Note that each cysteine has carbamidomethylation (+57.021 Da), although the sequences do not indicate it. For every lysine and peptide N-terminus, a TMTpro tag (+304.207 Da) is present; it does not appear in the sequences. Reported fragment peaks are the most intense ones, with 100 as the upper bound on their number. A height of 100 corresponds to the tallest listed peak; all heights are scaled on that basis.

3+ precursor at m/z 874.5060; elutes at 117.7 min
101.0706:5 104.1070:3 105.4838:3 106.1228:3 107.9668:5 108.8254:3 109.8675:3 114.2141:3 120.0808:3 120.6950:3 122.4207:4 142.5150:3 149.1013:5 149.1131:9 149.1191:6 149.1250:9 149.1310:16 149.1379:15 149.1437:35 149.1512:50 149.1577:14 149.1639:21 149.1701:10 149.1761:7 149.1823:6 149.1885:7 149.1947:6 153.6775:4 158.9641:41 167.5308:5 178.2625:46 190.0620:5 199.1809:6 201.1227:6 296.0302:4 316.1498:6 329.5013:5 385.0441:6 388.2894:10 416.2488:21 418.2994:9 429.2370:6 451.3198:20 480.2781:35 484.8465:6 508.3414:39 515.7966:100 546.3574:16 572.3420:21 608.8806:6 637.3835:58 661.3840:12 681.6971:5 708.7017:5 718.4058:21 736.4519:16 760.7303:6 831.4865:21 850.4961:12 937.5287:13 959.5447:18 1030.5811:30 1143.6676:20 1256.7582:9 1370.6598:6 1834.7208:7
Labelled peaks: {"101.0706": "immonium Q", "316.1498": "int. ISD", "418.2994": "b1+", "429.2370": "int. LISD", "451.3198": "y1+", "508.3414": "y2+", "546.3574": "b2+", "637.3835": "y3+", "661.3840": "b3+", "718.4058": "b4+", "736.4519": "y4+", "831.4865": "b5+", "850.4961": "y5+", "937.5287": "y6+", "959.5447": "b6+", "1030.5811": "b7+", "1143.6676": "b8+", "1256.7582": "b9+"}
Plausible peptides:
- LQN(deam)GLQALLISDLSNVEGK	secure, 99%
Error: +1.1 ppm
Explained intensity: 35%
Backbone bonds with an ion: 15 of 18
Protein: Nardilysin (Nrdc, Q8BHG1)
Stretches of unproven order: I10-L13

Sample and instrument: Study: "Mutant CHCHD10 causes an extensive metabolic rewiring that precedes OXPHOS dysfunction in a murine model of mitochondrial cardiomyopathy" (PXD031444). Sample species: Mus musculus. Sample details: material: heart. Protease: trypsin. Acquisition details: instrument Orbitrap Fusion Lumos, fragmentation HCD.